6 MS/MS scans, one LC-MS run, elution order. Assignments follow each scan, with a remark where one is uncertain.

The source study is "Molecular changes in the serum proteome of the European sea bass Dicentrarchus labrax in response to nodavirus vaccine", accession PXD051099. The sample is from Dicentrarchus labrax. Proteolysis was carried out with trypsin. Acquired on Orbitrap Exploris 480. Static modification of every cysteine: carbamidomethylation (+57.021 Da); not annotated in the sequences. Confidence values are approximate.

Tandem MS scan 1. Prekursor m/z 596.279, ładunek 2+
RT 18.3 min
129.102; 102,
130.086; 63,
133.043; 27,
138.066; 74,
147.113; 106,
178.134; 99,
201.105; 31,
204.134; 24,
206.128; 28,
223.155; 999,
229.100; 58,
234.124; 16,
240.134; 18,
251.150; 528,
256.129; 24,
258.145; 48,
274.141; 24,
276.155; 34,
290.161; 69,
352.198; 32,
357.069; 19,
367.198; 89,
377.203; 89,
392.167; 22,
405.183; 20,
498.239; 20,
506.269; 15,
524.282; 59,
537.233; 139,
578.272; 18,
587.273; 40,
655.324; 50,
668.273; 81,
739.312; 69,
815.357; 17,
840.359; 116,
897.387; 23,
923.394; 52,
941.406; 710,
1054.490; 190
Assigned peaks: y1 +K 147.113; y2 +E 276.155; y3 +T 377.203; y4 +C 537.233; y5 +M 668.273; y6 +A 739.312; y7 +T 840.359; y8 +T 941.406; y9 +I 1054.490; b2 +HI 251.150; b3 +T 352.198; b5 +TA 524.282; b6 +M 655.324; b7 +C 815.357; y1-H2O 129.102; y1-NH3 130.086; y2-H2O 258.145; y8-H2O 923.394; b5-H2O 506.269; a2 223.155; precursor-H2O(2+) 587.273; int. TTA-H2O 256.129; int. TTA 274.141; int. TTAM 405.183; imm(C(cam)) 133.043
Possible sequences: {"HITTAMCTEK": "high"}
Chemical formula: C48H82N14O17S2 | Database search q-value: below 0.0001 | Taxon: Dicentrarchus labrax | Order taken from the database: none

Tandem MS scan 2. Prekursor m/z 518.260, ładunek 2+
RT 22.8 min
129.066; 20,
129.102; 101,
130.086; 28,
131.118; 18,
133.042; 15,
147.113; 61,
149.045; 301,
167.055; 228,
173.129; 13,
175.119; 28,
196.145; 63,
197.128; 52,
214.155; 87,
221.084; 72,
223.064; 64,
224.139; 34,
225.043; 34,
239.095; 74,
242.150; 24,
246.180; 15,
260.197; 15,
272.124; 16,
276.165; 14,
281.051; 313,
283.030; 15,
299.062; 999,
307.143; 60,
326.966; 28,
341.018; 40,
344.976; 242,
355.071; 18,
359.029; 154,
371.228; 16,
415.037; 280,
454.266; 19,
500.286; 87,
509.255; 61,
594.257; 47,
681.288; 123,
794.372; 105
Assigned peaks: y1 +K 147.113; y2 +C 307.143; y5 +GTE 594.257; y6 +S 681.288; y7 +L 794.372; b2 +QI 242.150; y1-H2O 129.102; y1-NH3 130.086; b2-H2O 224.139; a2 214.155; precursor-H2O(2+) 509.255; imm(C(cam)) 133.042
Possible sequences: {"QILSGTECK": "high"}
Chemical formula: C42H74N12O16S | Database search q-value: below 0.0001 | Taxon: Dicentrarchus labrax | Order taken from the database: Q1-I2, G5-E7

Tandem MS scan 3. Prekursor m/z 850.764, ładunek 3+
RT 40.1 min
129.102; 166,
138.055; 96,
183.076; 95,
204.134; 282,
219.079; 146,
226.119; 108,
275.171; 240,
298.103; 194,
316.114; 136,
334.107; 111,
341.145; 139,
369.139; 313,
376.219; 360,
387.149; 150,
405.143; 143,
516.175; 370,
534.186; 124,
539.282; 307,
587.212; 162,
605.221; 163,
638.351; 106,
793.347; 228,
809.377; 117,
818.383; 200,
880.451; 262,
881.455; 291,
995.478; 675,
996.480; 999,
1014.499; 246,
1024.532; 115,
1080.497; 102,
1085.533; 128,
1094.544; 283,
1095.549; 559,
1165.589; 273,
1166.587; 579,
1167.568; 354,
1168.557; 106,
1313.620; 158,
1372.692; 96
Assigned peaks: y8 1014.499; y9 +A 1085.533; y12 +STV 1372.692; y19(2+) 1024.532; b17(2+) 881.455; y8-H2O 996.480; y10-H2O 1166.587; y10-NH3 1167.568; y20-H2O(2+) 1095.549; b2-H2O 226.119
Possible sequences: {"DKVCPAVVTAHSTVAPQQPEYPR": "low"}
Looks chimeric with: EADAM[Oxidation]AVDGGQVYTAGK, charge 2, m/z 849.88; its peaks: y2 204.134; y3 275.171; b3 316.114; y4 376.219; b4 387.149; b5 534.186; y5 539.282; b6 605.221; y6 638.351; y9 880.451; y10 995.478; y11 1094.544; y12 1165.589

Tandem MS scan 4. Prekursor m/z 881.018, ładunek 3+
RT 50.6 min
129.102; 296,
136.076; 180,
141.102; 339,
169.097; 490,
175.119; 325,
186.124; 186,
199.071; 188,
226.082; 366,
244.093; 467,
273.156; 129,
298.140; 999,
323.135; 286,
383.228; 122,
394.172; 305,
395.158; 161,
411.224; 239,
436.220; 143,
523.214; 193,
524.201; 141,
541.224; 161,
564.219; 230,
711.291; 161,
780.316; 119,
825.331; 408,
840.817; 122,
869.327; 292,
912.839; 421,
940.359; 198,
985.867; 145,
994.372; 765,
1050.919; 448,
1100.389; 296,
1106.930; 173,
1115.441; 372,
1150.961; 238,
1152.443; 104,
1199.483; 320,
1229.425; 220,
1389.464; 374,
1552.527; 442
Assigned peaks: y1 +R 175.119; y4 +NCD 564.219; y5 +F 711.291; y6 +N 825.331; y7 +D 940.359; y8 +C 1100.389; y9 +E 1229.425; y10 +C 1389.464; y11 +Y 1552.527; y12(2+) +K 840.817; y13(2+) +G 869.327; y14(2+) +S 912.839; y15(2+) +Y 994.372; y16(2+) +I 1050.919; y17(2+) +E 1115.441; y18(2+) +A 1150.961; y19(2+) +P 1199.483; b2 +EN 244.093; b5 +PAE 541.224; y15-NH3(2+) 985.867; y17-NH3(2+) 1106.930; b2-H2O 226.082; b3-H2O 323.135; b4-H2O 394.172; b4-NH3 395.158; b5-H2O 523.214; b5-NH3 524.201; int. PA-CO 141.102; int. PA 169.097; int. GK 186.124; int. SGK 273.156; int. PAE 298.140; int. PAEI 411.224; int. YSGK 436.220; imm(Y) 136.076
Possible sequences: {"ENPAEIYSGKYCECDNFNCDR": "high"}
Chemical formula: C108H157N31O41S3 | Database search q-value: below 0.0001 | Taxon: Dicentrarchus labrax | Order taken from the database: E1-N2, N18-D20

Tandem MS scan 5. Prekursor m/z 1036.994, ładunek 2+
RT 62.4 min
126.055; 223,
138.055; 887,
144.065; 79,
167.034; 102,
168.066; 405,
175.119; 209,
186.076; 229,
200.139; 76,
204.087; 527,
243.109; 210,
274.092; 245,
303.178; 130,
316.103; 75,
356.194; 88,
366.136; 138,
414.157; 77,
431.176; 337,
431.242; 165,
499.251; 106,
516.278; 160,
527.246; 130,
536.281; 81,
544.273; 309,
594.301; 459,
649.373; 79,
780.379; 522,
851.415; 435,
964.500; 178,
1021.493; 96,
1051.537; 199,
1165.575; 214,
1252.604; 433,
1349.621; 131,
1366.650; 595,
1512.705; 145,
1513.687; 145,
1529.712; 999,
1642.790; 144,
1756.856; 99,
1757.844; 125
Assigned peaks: y1 +R 175.119; y2 +Q 303.178; y4 +YQ 594.301; y5 +W 780.379; y6 +A 851.415; y7 +L 964.500; y8 +S 1051.537; y9 +N 1165.575; y10 +S 1252.604; y11 +N 1366.650; y12 +Y 1529.712; y13 +I 1642.790; b5 544.273; y11-NH3 1349.621; b4-NH3 414.157; b5-NH3 527.246; a5 516.278; int. QN 243.109; int. QNI 356.194
Possible sequences: {"TSQNIYNSNSLAWYQQR": "high"}
Chemical formula: C90H133N27O30 | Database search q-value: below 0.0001 | Order taken from the database: T1-N4, Y14-Q15

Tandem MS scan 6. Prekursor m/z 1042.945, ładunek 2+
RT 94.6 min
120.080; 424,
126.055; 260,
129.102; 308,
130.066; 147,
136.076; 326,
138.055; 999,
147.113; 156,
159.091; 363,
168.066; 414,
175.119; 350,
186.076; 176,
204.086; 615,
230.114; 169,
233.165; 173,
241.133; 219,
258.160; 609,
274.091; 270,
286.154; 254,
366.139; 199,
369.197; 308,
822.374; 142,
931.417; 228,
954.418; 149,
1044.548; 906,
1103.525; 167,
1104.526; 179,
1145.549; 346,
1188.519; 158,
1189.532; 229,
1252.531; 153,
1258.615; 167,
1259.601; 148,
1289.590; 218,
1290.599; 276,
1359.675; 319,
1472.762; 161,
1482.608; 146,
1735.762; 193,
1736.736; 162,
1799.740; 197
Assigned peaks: y1 +R 175.119; y10 1252.531; y12 +ET 1482.608; y15 +STE 1799.740; b2 +WV 286.154; y8-CH4SO 954.418; y10-CH4SO 1188.519; a2 258.160; imm(F) 120.080; imm(W) 159.091; y10-CH4SO iso1 1189.532
Possible sequences: {"WVSTEETSFFM[Oxidation]EMASMR": "low", "WVSTEETSFFMEM[Oxidation]ASMR": "very low", "WVSTEETSFFMEMASM[Oxidation]R": "very low"}
Same sequence; the site is what is uncertain.
Taxon: Dicentrarchus labrax